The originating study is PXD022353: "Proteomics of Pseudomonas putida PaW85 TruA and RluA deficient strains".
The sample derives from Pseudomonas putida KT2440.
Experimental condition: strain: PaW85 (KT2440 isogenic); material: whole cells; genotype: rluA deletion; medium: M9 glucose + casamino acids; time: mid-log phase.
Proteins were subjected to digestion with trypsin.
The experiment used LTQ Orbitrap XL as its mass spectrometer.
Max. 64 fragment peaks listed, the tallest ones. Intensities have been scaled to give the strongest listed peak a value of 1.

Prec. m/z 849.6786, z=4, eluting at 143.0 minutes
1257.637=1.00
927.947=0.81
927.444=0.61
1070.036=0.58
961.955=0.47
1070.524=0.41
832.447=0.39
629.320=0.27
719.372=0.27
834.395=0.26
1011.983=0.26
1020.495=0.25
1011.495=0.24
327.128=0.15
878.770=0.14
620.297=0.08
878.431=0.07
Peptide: SASATRTDTALHETPQSVSVVPNDVLVDTGATR
How sure: 0.60
Neutral mass: 3394.685 Da
Fragment annotation: 327.128 (internal PND), 620.297 (y6), 629.320 (y12^2), 719.372 (y7), 832.447 (y8), 834.395 (b16^2), 927.444 (b18^2), 927.947 (b18^2 isotope), 961.955 (b19-18^2), 1011.495 (b20-18^2), 1011.983 (b20-17^2), 1020.495 (b20^2), 1070.036 (b21^2), 1257.637 (y12)